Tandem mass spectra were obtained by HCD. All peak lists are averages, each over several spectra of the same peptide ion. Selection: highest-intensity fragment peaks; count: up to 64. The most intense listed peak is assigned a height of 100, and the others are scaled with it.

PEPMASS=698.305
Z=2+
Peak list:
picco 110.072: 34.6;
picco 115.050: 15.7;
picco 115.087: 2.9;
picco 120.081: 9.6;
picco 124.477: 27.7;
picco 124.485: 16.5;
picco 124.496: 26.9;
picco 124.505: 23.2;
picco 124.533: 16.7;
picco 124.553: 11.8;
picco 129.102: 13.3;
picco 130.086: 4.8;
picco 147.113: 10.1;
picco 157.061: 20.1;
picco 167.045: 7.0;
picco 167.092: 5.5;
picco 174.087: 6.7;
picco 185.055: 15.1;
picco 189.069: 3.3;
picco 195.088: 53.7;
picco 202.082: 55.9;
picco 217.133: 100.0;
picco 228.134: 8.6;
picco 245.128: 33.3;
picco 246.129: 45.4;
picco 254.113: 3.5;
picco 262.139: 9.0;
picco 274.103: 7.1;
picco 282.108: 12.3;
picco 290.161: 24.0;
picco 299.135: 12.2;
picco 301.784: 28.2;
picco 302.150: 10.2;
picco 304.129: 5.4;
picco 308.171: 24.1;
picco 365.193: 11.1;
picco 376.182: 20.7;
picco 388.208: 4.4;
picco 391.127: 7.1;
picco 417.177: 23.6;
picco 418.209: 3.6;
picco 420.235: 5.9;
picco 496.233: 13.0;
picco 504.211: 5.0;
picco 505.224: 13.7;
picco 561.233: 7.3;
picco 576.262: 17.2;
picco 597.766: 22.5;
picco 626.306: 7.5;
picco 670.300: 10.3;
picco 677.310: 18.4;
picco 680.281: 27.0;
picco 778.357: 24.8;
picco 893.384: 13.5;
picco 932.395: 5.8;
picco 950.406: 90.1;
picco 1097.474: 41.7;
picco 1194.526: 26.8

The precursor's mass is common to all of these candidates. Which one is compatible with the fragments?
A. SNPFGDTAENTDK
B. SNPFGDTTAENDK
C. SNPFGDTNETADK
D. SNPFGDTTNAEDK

SNPFGDTTAENDK (B).

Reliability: near certain, 99%
Ion assignments: 120.081 = immonium F, 129.102 = y1-H2O, 130.086 = y1-NH3, 147.113 = y1, 174.087 = a2, 185.055 = b2-NH3, 202.082 = b2, 262.139 = y2, 274.103 = internal GDT, 282.108 = b3-NH3, 299.135 = b3, 302.150 = internal PFG, 376.182 = y3, 417.177 = internal PFGD, 505.224 = y4, 576.262 = y5, 597.766 = y11++, 677.310 = y6, 778.357 = y7, 893.384 = y8, 932.395 = y9-H2O, 950.406 = y9, 1097.474 = y10, 1194.526 = y11